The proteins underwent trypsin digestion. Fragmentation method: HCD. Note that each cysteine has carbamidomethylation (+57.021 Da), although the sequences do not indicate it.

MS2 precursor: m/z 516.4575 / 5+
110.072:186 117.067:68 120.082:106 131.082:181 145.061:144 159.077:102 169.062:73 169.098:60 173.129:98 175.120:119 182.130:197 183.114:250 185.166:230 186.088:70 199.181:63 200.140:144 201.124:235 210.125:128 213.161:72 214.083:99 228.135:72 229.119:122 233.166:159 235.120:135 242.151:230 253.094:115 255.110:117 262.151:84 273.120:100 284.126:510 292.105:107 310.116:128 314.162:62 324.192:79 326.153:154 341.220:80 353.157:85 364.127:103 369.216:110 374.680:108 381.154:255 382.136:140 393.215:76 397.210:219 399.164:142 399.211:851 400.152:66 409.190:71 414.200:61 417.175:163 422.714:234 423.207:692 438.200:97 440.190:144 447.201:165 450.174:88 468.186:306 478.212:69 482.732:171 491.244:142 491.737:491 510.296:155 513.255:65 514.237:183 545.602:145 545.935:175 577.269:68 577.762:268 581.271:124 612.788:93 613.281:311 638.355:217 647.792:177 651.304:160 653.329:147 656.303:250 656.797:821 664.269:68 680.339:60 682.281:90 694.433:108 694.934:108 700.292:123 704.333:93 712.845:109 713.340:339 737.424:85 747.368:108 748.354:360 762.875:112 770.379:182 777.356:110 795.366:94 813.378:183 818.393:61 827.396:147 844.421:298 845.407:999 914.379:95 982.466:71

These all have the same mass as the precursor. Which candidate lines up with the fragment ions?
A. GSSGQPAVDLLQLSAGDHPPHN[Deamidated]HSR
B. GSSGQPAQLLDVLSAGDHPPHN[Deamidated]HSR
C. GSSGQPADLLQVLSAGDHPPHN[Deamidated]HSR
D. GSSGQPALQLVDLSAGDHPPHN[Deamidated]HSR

Choice C (GSSGQPADLLQVLSAGDHPPHN[Deamidated]HSR). Ion types: b and y; matched: 21 for A, 21 for B, 23 for C and 20 for D.

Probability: 99%
Interpreted peaks: 110.072 (imm H), 117.067 (a2+), 131.082 (int SA-CO), 145.061 (b2+), 159.077 (int SA), 169.098 (int PA), 173.129 (int LS-CO), 175.120 (y1+), 183.114 (int LS-H2O), 185.166 (int VL-CO), 186.088 (int GQ), 200.140 (int QV-CO), 201.124 (int LS), 213.161 (int VL), 214.083 (b3-H2O+), 228.135 (int QV), 229.119 (int DL), 235.120 (int HP), 242.151 (int LQ), 253.094 (int DH), 255.110 (int SGQ-H2O), 262.151 (y2+), 273.120 (int SGQ), 284.126 (int PAD), 310.116 (int GDH), 326.153 (y5++), 341.220 (int LQV), 374.680 (y6++), 381.154 (int AGDH), 397.210 (int PADL), 399.164 (b5-H2O+), 399.211 (y3+), 400.152 (b5-NH3+), 409.190 (y11+++), 414.200 (y7-H2O++), 417.175 (b5+), 423.207 (y7++), 438.200 (y12+++), 447.201 (int DHPP), 482.732 (y8-H2O++), 491.737 (y8++), 510.296 (int PADLL), 514.237 (y4+), 577.762 (y10++), 613.281 (y11++), 638.355 (int PADLLQ), 647.792 (y12-H2O++), 651.304 (y5+), 656.797 (y12++), 682.281 (b8-H2O+), 700.292 (b8+), 704.333 (y13-H2O++), 713.340 (y13++), 748.354 (y6+), 762.875 (y14++), 795.366 (b9-H2O+), 813.378 (b9+), 818.393 (y15-NH3++), 827.396 (y7-H2O+), 845.407 (y7+), 982.466 (y8+)